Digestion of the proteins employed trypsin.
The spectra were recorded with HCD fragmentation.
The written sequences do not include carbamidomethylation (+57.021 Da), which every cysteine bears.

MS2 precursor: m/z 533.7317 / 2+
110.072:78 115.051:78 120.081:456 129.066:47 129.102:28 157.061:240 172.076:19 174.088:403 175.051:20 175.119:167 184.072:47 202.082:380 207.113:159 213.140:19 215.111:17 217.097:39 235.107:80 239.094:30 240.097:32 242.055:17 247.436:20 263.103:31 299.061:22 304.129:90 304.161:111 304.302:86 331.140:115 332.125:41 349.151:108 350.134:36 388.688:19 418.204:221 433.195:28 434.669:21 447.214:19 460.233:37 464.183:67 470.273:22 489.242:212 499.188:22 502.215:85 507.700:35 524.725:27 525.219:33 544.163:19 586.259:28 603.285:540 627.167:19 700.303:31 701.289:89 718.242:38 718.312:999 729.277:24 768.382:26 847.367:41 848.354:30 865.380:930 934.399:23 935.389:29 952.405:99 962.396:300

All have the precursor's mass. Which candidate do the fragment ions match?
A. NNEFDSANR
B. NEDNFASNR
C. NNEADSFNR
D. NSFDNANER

D fits best. Matched b and y ion counts: 2 for A, 2 for B, 2 for C and 12 for D.

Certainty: very strong
Marked peaks:
y6	718.312
y7	865.380
y5	603.285
imm(F)	120.081
a2	174.088
b2	202.082
y3	418.204
y4	489.242
y1	175.119
int SF-CO	207.113
b3-H2O	331.140
y2	304.161
b3	349.151
y8	952.405
y6-NH3	701.289
int SF	235.107
b4	464.183
b2-H2O	184.072
b3-NH3	332.125
y7-H2O	847.367
int SF-H2O	217.097
int SFD	350.134
prec-NH3²⁺	525.219
y6-H2O	700.303
int FD	263.103
y7-NH3	848.354
y8-NH3	935.389
y5-NH3	586.259
y7²⁺	433.195
prec-H2O²⁺	524.725
y8-H2O	934.399